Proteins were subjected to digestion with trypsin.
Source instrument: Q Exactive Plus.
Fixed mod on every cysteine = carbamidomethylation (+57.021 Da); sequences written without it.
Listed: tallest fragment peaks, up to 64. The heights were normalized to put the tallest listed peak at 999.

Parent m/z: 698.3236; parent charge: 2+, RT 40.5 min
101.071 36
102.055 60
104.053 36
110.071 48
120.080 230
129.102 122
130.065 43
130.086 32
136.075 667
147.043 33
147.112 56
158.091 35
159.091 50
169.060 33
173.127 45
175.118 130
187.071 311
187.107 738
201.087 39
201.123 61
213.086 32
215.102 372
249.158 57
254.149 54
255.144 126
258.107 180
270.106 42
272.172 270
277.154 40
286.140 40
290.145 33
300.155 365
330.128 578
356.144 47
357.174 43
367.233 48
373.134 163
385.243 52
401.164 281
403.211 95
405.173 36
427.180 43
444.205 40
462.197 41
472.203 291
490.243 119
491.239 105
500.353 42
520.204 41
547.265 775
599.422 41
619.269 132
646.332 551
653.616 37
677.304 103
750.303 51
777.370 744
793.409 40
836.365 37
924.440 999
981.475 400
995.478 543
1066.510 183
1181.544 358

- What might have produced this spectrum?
  DVDAAFMVGSMPR [0.99]

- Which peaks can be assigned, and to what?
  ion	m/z
imm(M)	104.053
imm(F)	120.080
y1-NH3	158.091
y1	175.118
int. DA	187.071
a2	187.107
b2	215.102
y2-NH3	255.144
int. DAA	258.107
y2	272.172
int. VDA	286.140
b3	330.128
int. VDAA	357.174
b4	401.164
y3	403.211
int. DAAF	405.173
a5	444.205
b5	472.203
y4	490.243
y5	547.265
b6	619.269
y6	646.332
b7	750.303
y7	777.370
y8	924.440
y9	995.478
y10	1066.510
y11	1181.544

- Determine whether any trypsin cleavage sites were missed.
  None were missed.

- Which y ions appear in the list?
  y1, y2, y3, y4, y5, y6, y7, y8, y9, y10 and y11.